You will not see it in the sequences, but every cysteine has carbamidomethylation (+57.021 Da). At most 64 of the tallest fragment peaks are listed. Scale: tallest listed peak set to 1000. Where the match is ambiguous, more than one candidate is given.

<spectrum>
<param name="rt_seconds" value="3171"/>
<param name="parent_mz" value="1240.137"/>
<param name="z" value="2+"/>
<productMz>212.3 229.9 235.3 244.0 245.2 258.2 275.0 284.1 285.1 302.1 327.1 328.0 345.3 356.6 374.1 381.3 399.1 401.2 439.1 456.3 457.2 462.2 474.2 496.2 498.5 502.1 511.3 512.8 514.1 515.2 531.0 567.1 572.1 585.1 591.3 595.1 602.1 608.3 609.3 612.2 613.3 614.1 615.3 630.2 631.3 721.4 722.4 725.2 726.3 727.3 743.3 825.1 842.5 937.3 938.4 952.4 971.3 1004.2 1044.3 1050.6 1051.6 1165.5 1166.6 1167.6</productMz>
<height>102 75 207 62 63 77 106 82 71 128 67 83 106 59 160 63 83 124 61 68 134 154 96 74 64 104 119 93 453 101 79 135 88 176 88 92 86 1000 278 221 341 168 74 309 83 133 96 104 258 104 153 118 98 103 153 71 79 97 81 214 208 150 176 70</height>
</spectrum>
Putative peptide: QTDEGVIVETEIDLSELPHVQK [firm]
Theoretical neutral mass: 2478.2490 Da
Bond coverage: 15 of 21
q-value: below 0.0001
Protein match: Aldose 1-epimerase (galM, P39840)
Protein positions: 116-137
Protein's organism: Bacillus subtilis
Order taken from the database: Q1-T2, D3-E4, T10-I12, S15-E16, Q21-K22
Annotated peaks:
y2 275.0
y3 374.1
y4 511.3
y5 608.3
y6 721.4
y8 937.3
y9 1050.6
y10 1165.5
b2 229.9
b4 474.2
b5 531.0
b6 630.2
b7 743.3
b8 842.5
b9 971.3
y2-NH3 258.2
y5-NH3 591.3
b3-H2O 327.1
b3-NH3 328.0
b5-NH3 514.1
b6-H2O 612.2
b6-NH3 613.3
b7-NH3 726.3
a6 602.1
b5-NH3 13C 515.2
y5 13C 609.3
b6-NH3 13C 614.1
b6 13C 631.3
b7-NH3 13C 727.3

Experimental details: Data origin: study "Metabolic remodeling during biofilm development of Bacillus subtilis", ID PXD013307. Sample from Bacillus subtilis subsp. subtilis NCIB 3610 = ATCC 6051 = DSM 10. Protease used: trypsin. The method of fragmentation was HCD. The fragment scans are low resolution (about ±0.5 m/z).